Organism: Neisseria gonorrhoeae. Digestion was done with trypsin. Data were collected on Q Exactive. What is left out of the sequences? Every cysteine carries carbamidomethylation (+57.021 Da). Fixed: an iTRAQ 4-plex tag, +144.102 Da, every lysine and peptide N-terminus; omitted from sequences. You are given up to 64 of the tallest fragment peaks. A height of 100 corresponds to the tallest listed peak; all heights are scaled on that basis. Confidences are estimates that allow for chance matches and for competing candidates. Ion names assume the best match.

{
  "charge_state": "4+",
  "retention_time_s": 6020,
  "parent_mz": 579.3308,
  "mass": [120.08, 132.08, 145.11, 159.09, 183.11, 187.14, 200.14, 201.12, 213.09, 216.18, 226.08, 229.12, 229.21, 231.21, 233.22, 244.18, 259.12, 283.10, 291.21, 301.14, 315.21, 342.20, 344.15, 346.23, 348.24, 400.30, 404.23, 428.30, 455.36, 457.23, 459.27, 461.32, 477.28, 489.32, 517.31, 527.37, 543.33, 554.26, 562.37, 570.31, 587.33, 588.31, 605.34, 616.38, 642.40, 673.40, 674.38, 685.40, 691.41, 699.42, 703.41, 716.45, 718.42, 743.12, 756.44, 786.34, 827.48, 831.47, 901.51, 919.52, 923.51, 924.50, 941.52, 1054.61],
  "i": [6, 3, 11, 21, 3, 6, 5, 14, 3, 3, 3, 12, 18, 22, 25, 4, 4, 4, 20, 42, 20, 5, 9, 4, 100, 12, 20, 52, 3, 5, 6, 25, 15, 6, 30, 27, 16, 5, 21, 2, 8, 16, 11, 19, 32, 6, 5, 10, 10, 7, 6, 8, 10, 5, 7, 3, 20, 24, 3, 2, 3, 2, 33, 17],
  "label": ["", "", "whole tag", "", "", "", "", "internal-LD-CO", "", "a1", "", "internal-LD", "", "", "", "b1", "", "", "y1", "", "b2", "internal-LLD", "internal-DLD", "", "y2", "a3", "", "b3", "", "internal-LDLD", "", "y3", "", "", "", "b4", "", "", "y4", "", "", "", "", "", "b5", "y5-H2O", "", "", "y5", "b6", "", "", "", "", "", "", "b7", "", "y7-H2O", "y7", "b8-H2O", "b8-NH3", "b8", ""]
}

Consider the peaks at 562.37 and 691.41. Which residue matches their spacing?
Peak-to-peak difference 129.04; matches glutamate (E), residue mass 129.04.

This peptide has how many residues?
A total of 19 residues.

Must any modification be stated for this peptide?
No, none to report.

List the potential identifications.
VAIVDGQNLLDLDIETLGK (0.99)
Further peaks fit a co-eluting peptide: TSALVSAGWLQEGK, charge 3, m/z 578.99; its peaks: 404.23 (b3) | 477.28 (y3) | 517.31 (b4) | 605.34 (y4) | 616.38 (b5) | 703.41 (b6) | 718.42 (y5) | 831.47 (b8)